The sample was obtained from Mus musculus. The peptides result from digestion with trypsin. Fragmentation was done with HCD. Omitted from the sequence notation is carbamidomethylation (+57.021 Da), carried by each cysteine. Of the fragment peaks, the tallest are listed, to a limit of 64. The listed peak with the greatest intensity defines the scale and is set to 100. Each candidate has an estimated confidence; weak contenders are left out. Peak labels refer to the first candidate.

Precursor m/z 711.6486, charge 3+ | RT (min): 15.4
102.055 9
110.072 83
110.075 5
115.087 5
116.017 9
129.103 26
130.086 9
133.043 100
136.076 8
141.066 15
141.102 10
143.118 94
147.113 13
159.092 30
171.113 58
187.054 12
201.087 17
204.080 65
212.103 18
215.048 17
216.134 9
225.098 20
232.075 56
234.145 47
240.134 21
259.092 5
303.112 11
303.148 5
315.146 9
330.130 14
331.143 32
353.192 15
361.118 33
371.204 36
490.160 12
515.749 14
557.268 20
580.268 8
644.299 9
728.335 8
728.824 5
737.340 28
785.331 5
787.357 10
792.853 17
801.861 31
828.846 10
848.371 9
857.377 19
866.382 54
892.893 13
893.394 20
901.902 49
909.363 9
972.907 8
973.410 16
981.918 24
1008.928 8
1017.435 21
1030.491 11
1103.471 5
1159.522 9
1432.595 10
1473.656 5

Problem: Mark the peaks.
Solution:
147.113,y1
234.145,y2
371.204,y3
557.268,y5
787.357,y7
1030.491,y9
515.749,y9++
580.268,y10++
644.299,y11++
737.340,y12++
801.861,y13++
866.382,y14++
901.902,y15++
981.918,y16++
1017.435,y17++
171.113,b2
331.143,b3
129.103,y1-H2O
130.086,y1-NH3
216.134,y2-H2O
353.192,y3-H2O
728.335,y12-H2O++
728.824,y12-NH3++
792.853,y13-H2O++
857.377,y14-H2O++
892.893,y15-H2O++
893.394,y15-NH3++
972.907,y16-H2O++
973.410,y16-NH3++
1008.928,y17-NH3++
143.118,a2
303.148,a3
201.087,int AE
204.080,int AC-CO
225.098,int HS
232.075,int AC
259.092,int EE
303.112,int ACA
315.146,int WQ
330.130,int AEE
361.118,int CAE
490.160,int CAEE
102.055,imm E
110.072,imm H
133.043,imm C(cam)
159.092,imm W

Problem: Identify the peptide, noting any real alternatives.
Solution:
1) VACAEEWQESRTEGEHSK (high, 99%)

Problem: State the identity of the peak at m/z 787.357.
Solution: m/z: 787.357 | Ion: y7 | Description: the last 7 residues (TEGEHSK), charge 1+